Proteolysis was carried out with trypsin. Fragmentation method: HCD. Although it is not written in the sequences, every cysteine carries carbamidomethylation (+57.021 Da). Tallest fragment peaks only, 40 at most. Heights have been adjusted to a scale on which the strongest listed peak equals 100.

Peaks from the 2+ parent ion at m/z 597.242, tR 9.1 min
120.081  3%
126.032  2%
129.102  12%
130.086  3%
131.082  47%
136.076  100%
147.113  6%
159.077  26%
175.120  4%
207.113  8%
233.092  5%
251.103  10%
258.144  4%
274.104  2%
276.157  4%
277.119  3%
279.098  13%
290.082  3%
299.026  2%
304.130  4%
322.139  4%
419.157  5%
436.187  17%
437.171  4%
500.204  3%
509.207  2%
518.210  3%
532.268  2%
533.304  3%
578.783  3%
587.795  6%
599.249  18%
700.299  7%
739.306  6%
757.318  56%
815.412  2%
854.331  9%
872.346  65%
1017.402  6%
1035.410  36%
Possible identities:
1) SAYDGTYCEK (confidence 99%)
Formula: C50H72N12O20S | Calculated mass: 1192.4707 Da | Bonds covered: 8 of 9 | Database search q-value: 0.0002 | Residues the ladder does not order: S1-A2
Ions assigned:
ion	m/z
y1-H2O	129.102
y1-NH3	130.086
a2	131.082
immonium Y	136.076
y1	147.113
b2	159.077
internal-YD-CO	251.103
y2-H2O	258.144
internal-DGT	274.104
y2	276.157
internal-YD	279.098
internal-CE	290.082
b3-H2O	304.130
b3	322.139
b4-H2O	419.157
y3	436.187
b4	437.171
y8-H2O^2	509.207
y8^2	518.210
y4	599.249
y5	700.299
y6-H2O	739.306
y6	757.318
y7-H2O	854.331
y7	872.346
y8-H2O	1017.402
y8	1035.410